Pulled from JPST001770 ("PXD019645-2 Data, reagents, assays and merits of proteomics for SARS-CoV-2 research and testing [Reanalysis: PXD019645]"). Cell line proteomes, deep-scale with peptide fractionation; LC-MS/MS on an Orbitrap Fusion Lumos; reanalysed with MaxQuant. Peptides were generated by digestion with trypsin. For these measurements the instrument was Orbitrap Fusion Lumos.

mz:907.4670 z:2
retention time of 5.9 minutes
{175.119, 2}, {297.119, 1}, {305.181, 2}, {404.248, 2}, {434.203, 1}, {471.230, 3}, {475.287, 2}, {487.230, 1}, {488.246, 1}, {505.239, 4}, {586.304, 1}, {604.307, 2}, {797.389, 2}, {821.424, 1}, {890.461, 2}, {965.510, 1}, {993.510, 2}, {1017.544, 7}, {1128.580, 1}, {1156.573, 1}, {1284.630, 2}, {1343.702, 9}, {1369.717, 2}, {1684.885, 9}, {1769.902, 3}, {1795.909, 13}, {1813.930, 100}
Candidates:
1) EGQRPTQPVYQIQNR, secure
Modifications: none | Molecular formula: C77H124N26O25 | Precursor mass error: -2.0 ppm | Matched intensity: 80% | Backbone bonds with an ion: 7 of 14 | Neutral mass: 1812.919 Da
Annotation:
p	1813.930
y11	1343.702
y14	1684.885
y8	1017.544
b4	471.230
b7	797.389
b11	1284.630
y1	175.119
b9	993.510
y6	821.424
b10	1156.573
b3-H2O	297.119
a9	965.510
y9-NH3	1128.580
int QPVY	488.246